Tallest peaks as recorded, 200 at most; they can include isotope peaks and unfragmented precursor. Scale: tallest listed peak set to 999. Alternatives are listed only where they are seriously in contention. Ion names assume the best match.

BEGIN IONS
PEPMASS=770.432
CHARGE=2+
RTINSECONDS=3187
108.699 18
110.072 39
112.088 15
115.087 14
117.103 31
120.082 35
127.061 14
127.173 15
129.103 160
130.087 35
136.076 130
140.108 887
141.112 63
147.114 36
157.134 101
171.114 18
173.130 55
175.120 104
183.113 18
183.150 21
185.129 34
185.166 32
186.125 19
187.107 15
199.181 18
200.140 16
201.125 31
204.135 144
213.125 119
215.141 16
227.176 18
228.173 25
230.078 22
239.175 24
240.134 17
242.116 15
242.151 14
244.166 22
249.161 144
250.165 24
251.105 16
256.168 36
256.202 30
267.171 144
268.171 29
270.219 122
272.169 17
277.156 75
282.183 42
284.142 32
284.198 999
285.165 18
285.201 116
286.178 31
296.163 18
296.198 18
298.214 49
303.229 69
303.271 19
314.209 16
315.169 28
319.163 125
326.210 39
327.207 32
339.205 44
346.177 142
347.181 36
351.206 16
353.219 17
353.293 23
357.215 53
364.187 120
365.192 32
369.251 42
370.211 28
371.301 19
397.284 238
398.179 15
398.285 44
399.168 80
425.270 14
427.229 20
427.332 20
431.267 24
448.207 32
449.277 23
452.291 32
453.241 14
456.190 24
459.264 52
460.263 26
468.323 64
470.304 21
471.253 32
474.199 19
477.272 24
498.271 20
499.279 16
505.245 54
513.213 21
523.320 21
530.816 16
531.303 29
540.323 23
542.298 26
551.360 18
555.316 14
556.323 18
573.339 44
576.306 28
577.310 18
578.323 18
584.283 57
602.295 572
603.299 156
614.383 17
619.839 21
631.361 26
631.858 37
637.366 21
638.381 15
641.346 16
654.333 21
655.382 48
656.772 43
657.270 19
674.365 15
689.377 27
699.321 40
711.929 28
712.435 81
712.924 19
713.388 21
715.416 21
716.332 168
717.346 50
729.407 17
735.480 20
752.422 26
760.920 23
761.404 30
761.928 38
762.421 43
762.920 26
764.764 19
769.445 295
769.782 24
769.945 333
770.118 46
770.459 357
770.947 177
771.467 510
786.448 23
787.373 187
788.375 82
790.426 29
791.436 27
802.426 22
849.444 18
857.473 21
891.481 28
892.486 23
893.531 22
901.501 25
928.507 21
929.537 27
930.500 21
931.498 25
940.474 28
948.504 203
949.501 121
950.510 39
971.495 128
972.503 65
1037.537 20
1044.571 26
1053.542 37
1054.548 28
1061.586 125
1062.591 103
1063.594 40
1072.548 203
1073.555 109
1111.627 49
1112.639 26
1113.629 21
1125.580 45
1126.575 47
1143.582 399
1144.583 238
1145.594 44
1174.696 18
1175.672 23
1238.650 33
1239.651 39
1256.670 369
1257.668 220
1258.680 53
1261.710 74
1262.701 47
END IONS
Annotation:
mz,ion
147.114,y1 +K
204.135,y2 +G
319.163,y3 +D
505.245,y4 +W
602.295,y5 +P
716.332,y6 +N
787.373,y7 +A
971.495,y8 +K(+56.03)
1072.548,y9 +T
1143.582,y10 +A
1256.670,y11 +I
284.198,b2 +VK(+56.03)
397.284,b3 +I
468.323,b4 +A
129.103,y1-H2O
130.087,y1-NH3
186.125,y2-H2O
187.107,y2-NH3
584.283,y5-H2O
699.321,y6-NH3
1125.580,y10-H2O
1126.575,y10-NH3
1238.650,y11-H2O
1239.651,y11-NH3
619.839,y11-H2O^2+
267.171,b2-NH3
551.360,b5-H2O
735.480,b6-H2O
256.202,a2
761.928,precursor-NH3^2+
157.134,IA-CO internal
185.129,IA internal
228.173,K(+56.03)A-CO internal
256.168,K(+56.03)A internal
270.219,K(+56.03)I-CO internal
284.142,PW internal
286.178,TK(+56.03) internal
298.214,K(+56.03)I internal
339.205,ATK(+56.03)-H2O internal
357.215,ATK(+56.03) internal
369.251,K(+56.03)IA internal
370.211,K(+56.03)AN internal
399.168,PWD internal
456.190,PWDG internal
513.213,NPWD internal
285.201,b2 isotope
398.285,b3 isotope
603.299,y5 isotope
788.375,y7 isotope
972.503,y8 isotope
1073.555,y9 isotope
1144.583,y10 isotope
1145.594,y10 2nd isotope
1257.668,y11 isotope
1258.680,y11 2nd isotope
Peptide candidates:
1. VK(+56.03)IATK(+56.03)ANPWDGK [90%]
Modifications: propionylation on K2 and propionylation on K6
Formula: C71H114N18O20
Monoisotopic mass: 1538.8457 Da
Share of listed intensity explained: 46%
Bonds covered: 11 of 12
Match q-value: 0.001
From protein: Aflatoxin B1 aldehyde reductase member 2 (AKR7A2, O43488)
Position in protein: 100-112
Species: Homo sapiens

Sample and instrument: The biological material was derived from Homo sapiens. Sample conditions: strain: U2OS; material: cells (histone gel bands from total extract). The protease used was trypsin. Which instrument and fragmentation? Q Exactive HF and HCD.